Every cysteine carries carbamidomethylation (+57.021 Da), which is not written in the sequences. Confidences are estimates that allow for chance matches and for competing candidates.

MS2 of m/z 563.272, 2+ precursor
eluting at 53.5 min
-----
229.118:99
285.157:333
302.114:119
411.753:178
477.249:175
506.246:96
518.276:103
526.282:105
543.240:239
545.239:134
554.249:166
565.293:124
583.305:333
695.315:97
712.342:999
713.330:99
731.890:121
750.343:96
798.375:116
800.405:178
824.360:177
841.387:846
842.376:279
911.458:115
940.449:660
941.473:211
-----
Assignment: NAVEEGGFFR
Assignment confidence: firm
Modifications: none; Elemental formula: C50H72N14O16; Calculated mass: 1124.5251 Da; Backbone bonds with an ion: 6 of 9; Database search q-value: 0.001; Precursor neutral mass: 1124.529 Da; Termini: one end was not made by the enzyme
Assignments: 526.282 y4, 583.305 y5, 712.342 y6, 841.387 y7, 940.449 y8, 506.246 y9²⁺, 285.157 b3, 543.240 b5, 695.315 y6-NH3, 824.360 y7-NH3, 229.118 int(VE)

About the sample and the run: Digest: trypsin. Instrument for these spectra: timsTOF HT.